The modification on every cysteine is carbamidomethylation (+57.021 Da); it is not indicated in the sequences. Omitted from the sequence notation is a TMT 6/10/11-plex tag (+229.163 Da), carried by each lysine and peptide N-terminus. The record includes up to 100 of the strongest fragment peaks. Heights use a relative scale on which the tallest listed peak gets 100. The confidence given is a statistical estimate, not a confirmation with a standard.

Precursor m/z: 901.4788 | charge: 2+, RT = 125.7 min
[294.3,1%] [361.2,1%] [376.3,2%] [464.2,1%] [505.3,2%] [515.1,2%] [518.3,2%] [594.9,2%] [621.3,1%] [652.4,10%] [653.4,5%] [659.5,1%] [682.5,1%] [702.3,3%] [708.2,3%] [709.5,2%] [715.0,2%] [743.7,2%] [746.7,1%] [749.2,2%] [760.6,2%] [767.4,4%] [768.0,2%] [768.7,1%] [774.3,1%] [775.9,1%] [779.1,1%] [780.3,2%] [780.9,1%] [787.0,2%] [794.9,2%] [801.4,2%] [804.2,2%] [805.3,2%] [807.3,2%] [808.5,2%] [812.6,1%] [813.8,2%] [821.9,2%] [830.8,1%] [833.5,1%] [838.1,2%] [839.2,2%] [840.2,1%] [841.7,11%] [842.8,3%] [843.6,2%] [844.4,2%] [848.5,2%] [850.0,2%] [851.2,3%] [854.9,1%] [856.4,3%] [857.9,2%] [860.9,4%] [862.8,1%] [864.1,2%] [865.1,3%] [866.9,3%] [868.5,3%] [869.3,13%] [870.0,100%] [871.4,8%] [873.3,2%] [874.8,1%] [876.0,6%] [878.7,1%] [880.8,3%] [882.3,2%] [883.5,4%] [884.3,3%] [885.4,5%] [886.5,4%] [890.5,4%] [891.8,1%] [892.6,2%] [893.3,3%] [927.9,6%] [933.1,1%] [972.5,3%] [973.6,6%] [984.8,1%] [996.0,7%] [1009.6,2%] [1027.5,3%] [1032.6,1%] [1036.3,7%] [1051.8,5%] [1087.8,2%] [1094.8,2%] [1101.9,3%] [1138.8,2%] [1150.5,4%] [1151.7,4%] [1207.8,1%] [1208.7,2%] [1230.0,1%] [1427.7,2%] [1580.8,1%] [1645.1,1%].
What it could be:
- M(+15.99)SMLVLDDFEK | favoured
- MSM(+15.99)LVLDDFEK | outside chance
Same sequence; the site is what is uncertain.
Protein match: Vesicle-fusing ATPase (PAPYR_9961, A0ABQ8U9R8); Position in protein: 241-251; Protein's organism: Paratrimastix pyriformis; Neutral mass: 1800.943 Da
Peak assignments, assuming the first:
652.4  y3
653.4  y3+i
708.2  b4
767.4  y4
807.3  b5
882.3  y5
1150.5  b8

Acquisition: Sample from Paratrimastix pyriformis. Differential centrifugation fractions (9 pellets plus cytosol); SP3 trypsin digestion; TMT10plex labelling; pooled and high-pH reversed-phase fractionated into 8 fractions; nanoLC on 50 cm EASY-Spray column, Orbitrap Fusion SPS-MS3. Experimental condition: material: cells; tmt channels: differential centrifugation subcellular fractions (LOPIT). The proteins were cleaved with trypsin. Instrument and fragmentation method: Orbitrap Fusion, CID. Fragments were measured at unit resolution, so match them within 0.5 m/z.